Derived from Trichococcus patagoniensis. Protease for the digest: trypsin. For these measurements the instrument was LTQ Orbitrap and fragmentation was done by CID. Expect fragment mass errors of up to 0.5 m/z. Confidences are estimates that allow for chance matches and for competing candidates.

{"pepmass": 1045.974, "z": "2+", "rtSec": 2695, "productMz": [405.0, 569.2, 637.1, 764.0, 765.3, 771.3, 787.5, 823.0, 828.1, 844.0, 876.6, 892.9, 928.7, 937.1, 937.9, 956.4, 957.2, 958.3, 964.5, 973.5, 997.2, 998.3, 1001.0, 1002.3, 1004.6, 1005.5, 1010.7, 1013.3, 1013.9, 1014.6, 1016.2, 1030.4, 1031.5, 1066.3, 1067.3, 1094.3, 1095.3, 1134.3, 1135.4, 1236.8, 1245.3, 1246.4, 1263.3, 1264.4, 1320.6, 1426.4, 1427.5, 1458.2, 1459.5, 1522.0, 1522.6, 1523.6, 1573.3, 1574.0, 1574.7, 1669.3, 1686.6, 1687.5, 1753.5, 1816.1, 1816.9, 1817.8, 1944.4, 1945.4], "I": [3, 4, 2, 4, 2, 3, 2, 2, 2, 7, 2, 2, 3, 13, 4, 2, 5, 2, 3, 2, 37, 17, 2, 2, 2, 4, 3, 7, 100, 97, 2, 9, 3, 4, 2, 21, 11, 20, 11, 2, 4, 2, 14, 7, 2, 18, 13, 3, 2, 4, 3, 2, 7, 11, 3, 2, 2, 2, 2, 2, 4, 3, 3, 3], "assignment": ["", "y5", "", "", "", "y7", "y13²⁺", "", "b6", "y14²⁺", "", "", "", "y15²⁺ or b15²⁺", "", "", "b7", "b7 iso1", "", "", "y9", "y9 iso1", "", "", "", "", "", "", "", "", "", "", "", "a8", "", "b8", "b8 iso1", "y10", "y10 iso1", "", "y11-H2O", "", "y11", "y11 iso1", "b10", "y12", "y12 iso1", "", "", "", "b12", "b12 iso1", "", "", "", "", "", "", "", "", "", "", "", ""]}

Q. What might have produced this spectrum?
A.
* AM[Oxidation]WLFYEHPESDFFGAK, 99%

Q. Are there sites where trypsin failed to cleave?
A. Missed sites: 0.